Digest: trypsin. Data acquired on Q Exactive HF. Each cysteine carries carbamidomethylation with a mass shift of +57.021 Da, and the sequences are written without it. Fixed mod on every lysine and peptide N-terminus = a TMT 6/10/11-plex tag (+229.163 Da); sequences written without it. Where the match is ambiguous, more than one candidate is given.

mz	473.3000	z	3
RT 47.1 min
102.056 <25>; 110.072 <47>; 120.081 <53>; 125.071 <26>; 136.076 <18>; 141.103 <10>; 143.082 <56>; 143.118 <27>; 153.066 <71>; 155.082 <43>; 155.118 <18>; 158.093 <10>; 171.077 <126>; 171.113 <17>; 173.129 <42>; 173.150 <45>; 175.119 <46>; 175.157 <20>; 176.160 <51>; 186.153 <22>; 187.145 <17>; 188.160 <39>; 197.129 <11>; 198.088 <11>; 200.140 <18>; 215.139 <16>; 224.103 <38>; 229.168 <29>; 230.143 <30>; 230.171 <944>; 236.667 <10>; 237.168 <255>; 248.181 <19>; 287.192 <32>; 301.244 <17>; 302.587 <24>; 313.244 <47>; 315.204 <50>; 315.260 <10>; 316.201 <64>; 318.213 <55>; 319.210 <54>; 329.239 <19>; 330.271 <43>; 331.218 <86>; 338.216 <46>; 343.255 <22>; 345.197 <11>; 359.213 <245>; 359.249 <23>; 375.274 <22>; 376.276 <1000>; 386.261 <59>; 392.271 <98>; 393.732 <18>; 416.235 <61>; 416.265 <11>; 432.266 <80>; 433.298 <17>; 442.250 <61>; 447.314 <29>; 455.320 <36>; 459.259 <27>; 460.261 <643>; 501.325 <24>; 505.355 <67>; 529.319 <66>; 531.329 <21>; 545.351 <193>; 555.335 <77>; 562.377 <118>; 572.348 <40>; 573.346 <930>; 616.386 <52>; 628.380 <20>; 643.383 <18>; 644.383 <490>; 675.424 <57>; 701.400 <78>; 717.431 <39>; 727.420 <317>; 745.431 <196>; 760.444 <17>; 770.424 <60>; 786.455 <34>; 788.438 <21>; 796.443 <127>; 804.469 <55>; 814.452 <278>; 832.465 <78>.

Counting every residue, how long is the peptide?
9 residues in total.

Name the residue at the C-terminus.
K = lysine.

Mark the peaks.
376.28 -> y1 +K; 237.17 -> y2²⁺ +P; 359.21 -> b1 +E; 460.26 -> b2 +T; 573.35 -> b3 +L; 644.38 -> b4 +A; 745.43 -> b5 +T; 832.47 -> b6 +S; 359.25 -> y1-NH3; 455.32 -> y2-H2O; 442.25 -> b2-H2O; 555.34 -> b3-H2O; 727.42 -> b5-H2O; 814.45 -> b6-H2O; 331.22 -> a1; 432.27 -> a2; 545.35 -> a3; 616.39 -> a4; 717.43 -> a5; 804.47 -> a6; 187.15 -> int TL-CO; 197.13 -> int TL-H2O; 215.14 -> int TL; 102.06 -> immonium E; 230.17 -> whole tag

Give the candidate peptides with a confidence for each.
1. ETLATSIPK: 0.90

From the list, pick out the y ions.
y1 and y2.